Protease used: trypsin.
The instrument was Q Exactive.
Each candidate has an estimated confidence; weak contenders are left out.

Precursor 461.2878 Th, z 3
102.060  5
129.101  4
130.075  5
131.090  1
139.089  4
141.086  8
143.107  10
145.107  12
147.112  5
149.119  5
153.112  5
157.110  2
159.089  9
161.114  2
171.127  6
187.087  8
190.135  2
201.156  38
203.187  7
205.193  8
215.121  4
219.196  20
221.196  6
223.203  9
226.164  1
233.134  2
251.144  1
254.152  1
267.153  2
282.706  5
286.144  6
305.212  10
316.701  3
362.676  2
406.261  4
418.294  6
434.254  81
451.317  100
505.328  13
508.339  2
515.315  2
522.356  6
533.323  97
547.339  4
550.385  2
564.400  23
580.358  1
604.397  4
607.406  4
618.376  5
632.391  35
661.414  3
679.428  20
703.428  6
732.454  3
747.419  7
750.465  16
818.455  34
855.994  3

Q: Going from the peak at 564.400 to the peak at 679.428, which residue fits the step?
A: The observed gap, 115.028, agrees with the residue mass of aspartate (D), 115.027.

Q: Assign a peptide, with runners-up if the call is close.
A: (+304.21)-EVVADLK(+304.21) - confident

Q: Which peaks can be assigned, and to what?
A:
- 451.32: y1
- 226.16: y1^2+
- 564.40: y2
- 282.71: y2^2+
- 679.43: y3
- 750.47: y4
- 434.25: b1
- 533.32: b2
- 632.39: b3
- 703.43: b4
- 818.46: b5
- 661.41: y3-H2O
- 732.45: y4-H2O
- 515.32: b2-H2O
- 406.26: a1
- 505.33: a2
- 604.40: a3
- 305.21: tag ion

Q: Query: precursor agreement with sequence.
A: Against the calculated m/z of 461.2885, the error is -1.6 ppm.